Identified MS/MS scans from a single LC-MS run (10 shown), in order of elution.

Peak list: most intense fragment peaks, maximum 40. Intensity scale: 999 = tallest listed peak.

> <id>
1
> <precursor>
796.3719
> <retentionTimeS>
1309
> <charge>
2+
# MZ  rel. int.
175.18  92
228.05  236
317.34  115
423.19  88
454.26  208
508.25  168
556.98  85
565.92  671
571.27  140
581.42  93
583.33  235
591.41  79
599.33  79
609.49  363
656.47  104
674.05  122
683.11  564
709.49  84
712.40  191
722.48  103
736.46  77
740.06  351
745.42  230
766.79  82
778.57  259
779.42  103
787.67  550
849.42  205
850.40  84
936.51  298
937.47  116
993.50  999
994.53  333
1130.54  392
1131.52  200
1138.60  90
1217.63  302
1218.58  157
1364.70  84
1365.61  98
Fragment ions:
175.18,y1
228.05,b2
317.34,y3
454.26,y4
556.98,y10-H2O^2
565.92,y10^2
571.27,a5
581.42,b5-H2O
583.33,y5
599.33,b5
609.49,y11^2
656.47,b6
674.05,b12^2 or y12-H2O^2
683.11,y12^2
709.49,b13^2
712.40,y6
740.06,y13^2
787.67,parent-H2O^2
849.42,y7
850.40,y7 isotope
936.51,y8
937.47,y8 isotope
993.50,y9
994.53,y9 isotope
1130.54,y10
1131.52,y10 isotope
1138.60,b10
1217.63,y11
1218.58,y11 isotope
1364.70,y12
Match: LNFSHGSHEEHAAR
ID confidence: very high

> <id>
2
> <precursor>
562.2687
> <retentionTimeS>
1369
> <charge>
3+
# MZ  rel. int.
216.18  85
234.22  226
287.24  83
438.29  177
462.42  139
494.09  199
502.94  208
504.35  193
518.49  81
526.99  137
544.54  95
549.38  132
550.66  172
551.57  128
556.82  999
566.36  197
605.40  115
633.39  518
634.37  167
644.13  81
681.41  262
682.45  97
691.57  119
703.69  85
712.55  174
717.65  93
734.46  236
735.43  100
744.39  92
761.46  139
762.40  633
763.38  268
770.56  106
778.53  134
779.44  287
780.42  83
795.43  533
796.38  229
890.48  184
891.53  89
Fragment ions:
216.18,y2-H2O
234.22,y2
287.24,b2-NH3
438.29,y4
462.42,y8^2
502.94,b8^2
504.35,b4
526.99,y9^2
566.36,y5
605.40,a5
633.39,b5
634.37,b5 isotope
681.41,y6
682.45,y6 isotope
691.57,y12^2
734.46,a6
744.39,b6-H2O
762.40,b6
763.38,b6 isotope
795.43,y7
796.38,y7 isotope
890.48,b7
891.53,b7 isotope
Match: FRAEEEKNDQGFSK
ID confidence: very high

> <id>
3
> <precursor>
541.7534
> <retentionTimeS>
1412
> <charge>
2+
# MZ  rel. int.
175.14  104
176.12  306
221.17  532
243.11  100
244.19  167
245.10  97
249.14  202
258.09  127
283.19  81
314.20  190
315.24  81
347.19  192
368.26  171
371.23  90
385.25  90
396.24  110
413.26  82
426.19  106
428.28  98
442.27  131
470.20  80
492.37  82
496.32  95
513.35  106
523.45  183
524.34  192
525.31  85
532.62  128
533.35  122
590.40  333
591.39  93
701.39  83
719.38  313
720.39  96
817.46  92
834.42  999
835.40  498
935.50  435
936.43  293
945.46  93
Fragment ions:
221.17,a2
249.14,b2
347.19,y3
428.28,y4-H2O
533.35,y5
590.40,y6
591.39,y6 isotope
701.39,y7-H2O
719.38,y7
720.39,y7 isotope
834.42,y8
835.40,y8 isotope
935.50,y9
Match: FTDEGSVAEK
ID confidence: very high

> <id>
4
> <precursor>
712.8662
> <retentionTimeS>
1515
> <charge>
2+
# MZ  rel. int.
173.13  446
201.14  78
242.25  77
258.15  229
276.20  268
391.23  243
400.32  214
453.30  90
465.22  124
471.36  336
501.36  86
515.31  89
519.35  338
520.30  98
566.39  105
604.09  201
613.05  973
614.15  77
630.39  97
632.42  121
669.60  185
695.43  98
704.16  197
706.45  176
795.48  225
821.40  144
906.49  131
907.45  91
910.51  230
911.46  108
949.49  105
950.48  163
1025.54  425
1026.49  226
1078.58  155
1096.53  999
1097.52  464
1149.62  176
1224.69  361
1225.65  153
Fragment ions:
173.13,a2
201.14,b2
258.15,y2-H2O
276.20,y2
391.23,y3
400.32,b4
501.36,y4-H2O
515.31,b5
519.35,y4
520.30,y4 isotope
604.09,y10-H2O^2
613.05,y10^2
630.39,b6
632.42,y5
669.60,y11^2
704.16,parent-H2O^2
795.48,y6
906.49,b8
907.45,b8 isotope
910.51,y7
911.46,y7 isotope
1025.54,y8
1026.49,y8 isotope
1078.58,y9-H2O
1096.53,y9
1097.52,y9 isotope
1149.62,b10
1224.69,y10
1225.65,y10 isotope
Match: SLKADDYIKDEK
ID confidence: very high

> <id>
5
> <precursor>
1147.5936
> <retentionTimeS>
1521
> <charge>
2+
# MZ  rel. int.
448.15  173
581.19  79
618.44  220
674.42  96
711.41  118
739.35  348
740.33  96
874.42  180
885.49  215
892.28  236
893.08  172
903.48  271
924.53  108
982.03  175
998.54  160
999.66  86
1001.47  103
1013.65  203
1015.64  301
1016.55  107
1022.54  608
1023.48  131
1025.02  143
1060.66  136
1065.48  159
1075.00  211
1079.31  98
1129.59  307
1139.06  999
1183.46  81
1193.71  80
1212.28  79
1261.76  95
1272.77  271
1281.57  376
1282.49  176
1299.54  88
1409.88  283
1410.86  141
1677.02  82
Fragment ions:
448.15,y4
618.44,y6
711.41,a8
739.35,b8
740.33,b8 isotope
885.49,y9
1013.65,y10
1022.54,b11
1023.48,b11 isotope
1025.02,b22^2
1060.66,y23-H2O^2
1139.06,parent-H2O^2
1272.77,y13
1281.57,b14
1282.49,b14 isotope
1409.88,b15
1410.86,b15 isotope
1677.02,b18
Match: RPAGTNAAPADGSDKPAVAVDSVK
ID confidence: high

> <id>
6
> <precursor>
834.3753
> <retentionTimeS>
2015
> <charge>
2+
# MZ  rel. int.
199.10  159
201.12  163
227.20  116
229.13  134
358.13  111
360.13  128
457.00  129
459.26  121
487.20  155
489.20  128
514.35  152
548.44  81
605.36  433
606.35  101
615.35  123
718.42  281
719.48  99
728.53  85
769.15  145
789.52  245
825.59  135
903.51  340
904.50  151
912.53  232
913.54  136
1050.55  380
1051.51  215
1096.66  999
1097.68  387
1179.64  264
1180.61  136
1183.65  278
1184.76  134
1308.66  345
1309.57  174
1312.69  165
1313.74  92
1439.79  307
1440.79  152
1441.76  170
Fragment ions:
201.12,a2
229.13,b2
360.13,b3
489.20,b4
548.44,y5
605.36,y6
606.35,y6 isotope
718.42,y7
719.48,y7 isotope
769.15,y14^2
789.52,y8
825.59,parent-H2O^2
903.51,y9
904.50,y9 isotope
1050.55,y10
1051.51,y10 isotope
1179.64,y11
1180.61,y11 isotope
1308.66,y12
1309.57,y12 isotope
1439.79,y13
1440.79,y13 isotope
Match: MPMEEFNAIGTNTGR
ID confidence: very high

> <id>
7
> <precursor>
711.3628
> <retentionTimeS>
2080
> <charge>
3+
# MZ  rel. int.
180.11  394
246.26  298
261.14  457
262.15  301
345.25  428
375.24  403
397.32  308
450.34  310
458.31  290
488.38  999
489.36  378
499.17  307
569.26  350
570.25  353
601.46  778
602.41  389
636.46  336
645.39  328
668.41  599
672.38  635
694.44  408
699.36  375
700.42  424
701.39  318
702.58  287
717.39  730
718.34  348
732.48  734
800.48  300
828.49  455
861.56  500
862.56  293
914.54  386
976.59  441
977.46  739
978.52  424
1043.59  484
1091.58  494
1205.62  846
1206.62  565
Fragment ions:
261.14,b2
262.15,y2
375.24,y3
488.38,y4 or b4
601.46,y5
602.41,y5 isotope
636.46,b11^2
699.36,b6
717.39,y12^2
732.48,y6
828.49,b7
861.56,y7
862.56,y7 isotope
976.59,y8
1091.58,y9
1205.62,y10
1206.62,y10 isotope
Match: IM[Oxidation]VKPNEVNDDEMILLSR
ID confidence: very high

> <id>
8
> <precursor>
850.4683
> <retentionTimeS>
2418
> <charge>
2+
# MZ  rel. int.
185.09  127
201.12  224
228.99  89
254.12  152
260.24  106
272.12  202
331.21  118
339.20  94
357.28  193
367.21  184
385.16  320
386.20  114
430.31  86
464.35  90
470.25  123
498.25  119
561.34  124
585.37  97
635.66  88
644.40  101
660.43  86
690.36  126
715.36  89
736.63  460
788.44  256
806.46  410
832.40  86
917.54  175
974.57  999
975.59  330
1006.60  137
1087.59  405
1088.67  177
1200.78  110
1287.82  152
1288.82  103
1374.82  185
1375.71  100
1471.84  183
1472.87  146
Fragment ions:
201.12,a2
228.99,b2
260.24,y2
331.21,y3
385.16,a4
430.31,y4
561.34,y5
585.37,a6
644.40,y12^2
660.43,y6
736.63,y14^2
788.44,y7
917.54,y8
974.57,y9
975.59,y9 isotope
1087.59,y10
1088.67,y10 isotope
1200.78,y11
1287.82,y12
1288.82,y12 isotope
1374.82,y13
1375.71,y13 isotope
1471.84,y14
1472.87,y14 isotope
Match: EVPSSLIGEQVMVALK
ID confidence: very high

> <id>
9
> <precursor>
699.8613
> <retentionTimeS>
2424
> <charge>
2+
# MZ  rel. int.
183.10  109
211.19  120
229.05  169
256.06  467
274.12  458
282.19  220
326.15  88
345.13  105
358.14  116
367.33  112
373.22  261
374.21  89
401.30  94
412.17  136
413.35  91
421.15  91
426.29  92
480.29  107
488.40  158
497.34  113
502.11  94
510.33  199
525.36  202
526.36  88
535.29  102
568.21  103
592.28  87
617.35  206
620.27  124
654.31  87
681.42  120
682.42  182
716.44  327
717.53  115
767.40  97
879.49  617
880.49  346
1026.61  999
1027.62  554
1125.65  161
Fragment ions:
256.06,b3-H2O
274.12,b3
345.13,a4
373.22,b4 or y3
488.40,y4
617.35,y5
716.44,y6
717.53,y6 isotope
879.49,y7
880.49,y7 isotope
1026.61,y8
1027.62,y8 isotope
1125.65,y9
Match: GSEVFYVEDLLK
ID confidence: very high

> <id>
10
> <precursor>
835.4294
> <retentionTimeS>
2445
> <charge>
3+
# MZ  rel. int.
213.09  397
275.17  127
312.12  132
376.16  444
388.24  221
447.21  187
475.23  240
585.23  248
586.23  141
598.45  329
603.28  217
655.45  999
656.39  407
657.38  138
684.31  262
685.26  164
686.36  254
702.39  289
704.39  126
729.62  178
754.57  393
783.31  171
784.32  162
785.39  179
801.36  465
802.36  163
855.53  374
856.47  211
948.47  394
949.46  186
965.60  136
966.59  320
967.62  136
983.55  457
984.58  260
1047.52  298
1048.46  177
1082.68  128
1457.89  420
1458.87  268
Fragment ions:
275.17,y2
388.24,y3
585.23,b5-H2O
598.45,y5
603.28,b5
655.45,y6
656.39,y6 isotope
684.31,b6-H2O
702.39,b6
729.62,y13^2
754.57,y7
783.31,b7-H2O
801.36,b7
802.36,b7 isotope
855.53,y8
856.47,y8 isotope
948.47,b8
949.46,b8 isotope
965.60,y9-H2O
966.59,y9-NH3
967.62,y9-NH3 isotope
983.55,y9
984.58,y9 isotope
1047.52,b9
1048.46,b9 isotope
1082.68,y10
1457.89,y13
1458.87,y13 isotope
Match: EM[Oxidation]NPDVVFVPDYVQTVGPILQK
ID confidence: very high

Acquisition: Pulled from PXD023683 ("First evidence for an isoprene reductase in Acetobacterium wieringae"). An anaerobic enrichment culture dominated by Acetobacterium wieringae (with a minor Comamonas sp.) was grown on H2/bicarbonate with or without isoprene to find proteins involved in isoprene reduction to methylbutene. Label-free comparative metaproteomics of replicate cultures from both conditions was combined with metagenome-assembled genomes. Protease used: trypsin. Note that the data were acquired on Orbitrap Fusion Lumos with HCD fragmentation. Low-resolution MS/MS; allow 0.5 m/z on fragment masses.